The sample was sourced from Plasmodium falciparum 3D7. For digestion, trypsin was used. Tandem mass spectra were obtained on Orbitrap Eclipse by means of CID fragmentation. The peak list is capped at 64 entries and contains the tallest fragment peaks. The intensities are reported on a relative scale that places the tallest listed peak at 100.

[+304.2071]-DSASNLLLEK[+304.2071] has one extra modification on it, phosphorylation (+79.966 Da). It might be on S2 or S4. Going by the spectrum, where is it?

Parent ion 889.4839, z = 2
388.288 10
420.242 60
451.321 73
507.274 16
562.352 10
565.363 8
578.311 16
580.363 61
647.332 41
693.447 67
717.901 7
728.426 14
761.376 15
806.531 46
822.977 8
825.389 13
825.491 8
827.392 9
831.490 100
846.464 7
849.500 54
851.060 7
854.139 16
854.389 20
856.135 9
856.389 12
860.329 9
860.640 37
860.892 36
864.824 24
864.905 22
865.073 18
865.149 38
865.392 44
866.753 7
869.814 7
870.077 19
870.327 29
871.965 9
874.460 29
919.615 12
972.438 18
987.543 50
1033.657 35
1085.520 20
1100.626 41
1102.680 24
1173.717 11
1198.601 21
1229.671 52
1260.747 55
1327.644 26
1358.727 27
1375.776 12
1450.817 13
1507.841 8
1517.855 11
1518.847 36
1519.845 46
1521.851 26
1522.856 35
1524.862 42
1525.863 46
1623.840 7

S4 fits b2 at 507.274 and b3 at 578.311; the alternative, S2, fails to. S4 is the modified position, so the peptide reads [+304.2071]-DSAS[+79.9663]NLLLEK[+304.2071].

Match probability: 99%
Identified fragments: b1 (420.242), y1 (451.321), b2 (507.274), y2-H2O (562.352), b3 (578.311), y2 (580.363), b4-H3PO4 (647.332), y3 (693.447), b5-H3PO4 (761.376), y4 (806.531), b6-H3PO4 (874.460), y5 (919.615), b6 (972.438), b7-H3PO4 (987.543), y6 (1033.657), b7 (1085.520), b8-H3PO4 (1100.626), y7-H3PO4 (1102.680), y8-H3PO4 (1173.717), b8 (1198.601), b9-H3PO4 (1229.671), y9-H3PO4 (1260.747), b9 (1327.644), y9 (1358.727)